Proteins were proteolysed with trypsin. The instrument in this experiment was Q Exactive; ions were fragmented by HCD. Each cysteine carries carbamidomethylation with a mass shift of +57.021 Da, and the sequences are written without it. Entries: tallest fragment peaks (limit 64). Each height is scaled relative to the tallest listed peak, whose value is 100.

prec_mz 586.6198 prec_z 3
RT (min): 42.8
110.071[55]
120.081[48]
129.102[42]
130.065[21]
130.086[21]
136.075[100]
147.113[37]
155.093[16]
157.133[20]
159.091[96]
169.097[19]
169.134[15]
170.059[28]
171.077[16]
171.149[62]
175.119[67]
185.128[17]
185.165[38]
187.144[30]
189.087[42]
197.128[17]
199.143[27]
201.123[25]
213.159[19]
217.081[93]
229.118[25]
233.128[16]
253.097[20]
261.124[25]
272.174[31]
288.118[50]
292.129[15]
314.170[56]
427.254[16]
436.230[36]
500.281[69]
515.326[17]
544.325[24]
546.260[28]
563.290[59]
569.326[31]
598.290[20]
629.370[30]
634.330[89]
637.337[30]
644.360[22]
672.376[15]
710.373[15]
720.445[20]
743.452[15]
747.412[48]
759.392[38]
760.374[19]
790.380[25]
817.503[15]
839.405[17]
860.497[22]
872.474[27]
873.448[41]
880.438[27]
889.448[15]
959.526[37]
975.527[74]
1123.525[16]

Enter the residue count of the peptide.
It contains 15 residues.

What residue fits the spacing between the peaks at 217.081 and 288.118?
The gap equals 71.037 and corresponds to alanine (A), which has a residue mass of 71.037.

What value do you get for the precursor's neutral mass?
By the relation M = (m/z − 1.00728) × 3, M is 1756.838 Da.

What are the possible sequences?
1. SEALYAGWGWHPVER, 0.99

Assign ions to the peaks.
110.071: imm H | 136.075: imm Y | 159.091: imm W | 175.119: y(1) | 189.087: a(2) | 217.081: b(2) | 288.118: b(3) | 292.129: internal YAG | 314.170: internal EAL | 500.281: y(4) | 546.260: b(5)-H2O | 637.337: y(5) | 880.438: y(7) | 1123.525: y(9)

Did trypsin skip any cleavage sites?
It has none.